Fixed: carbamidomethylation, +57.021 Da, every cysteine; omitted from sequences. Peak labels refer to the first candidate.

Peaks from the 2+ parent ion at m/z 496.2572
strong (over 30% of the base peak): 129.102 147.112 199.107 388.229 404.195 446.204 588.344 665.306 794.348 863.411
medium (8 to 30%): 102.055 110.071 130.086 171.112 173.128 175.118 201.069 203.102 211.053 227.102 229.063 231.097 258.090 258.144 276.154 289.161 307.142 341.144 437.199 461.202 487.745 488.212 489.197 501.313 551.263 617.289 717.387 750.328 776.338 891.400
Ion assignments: 147.112 = y1 +K | 276.154 = y2 +E | 750.328 = y6 | 863.411 = y7 +I | 617.289 = b5 | 129.102 = y1-H2O | 130.086 = y1-NH3 | 258.144 = y2-H2O | 437.199 = b4-NH3 | 487.745 = precursor-NH3 2+ | 489.197 = internal IN[Ammonia-loss]DY | 102.055 = immonium E
Putative peptide: KIN[Ammonia-loss]DYVEK
How sure: 70%
Competing matches: other (30%)

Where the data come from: Organisms in this study: Homo sapiens and Mycobacterium tuberculosis H37Rv. Conditions of this sample: material: exhaled breath condensate; extract: total protein, trypsin digest. Proteolysis was carried out with trypsin. The experiment used Q Exactive HF-X as its mass spectrometer.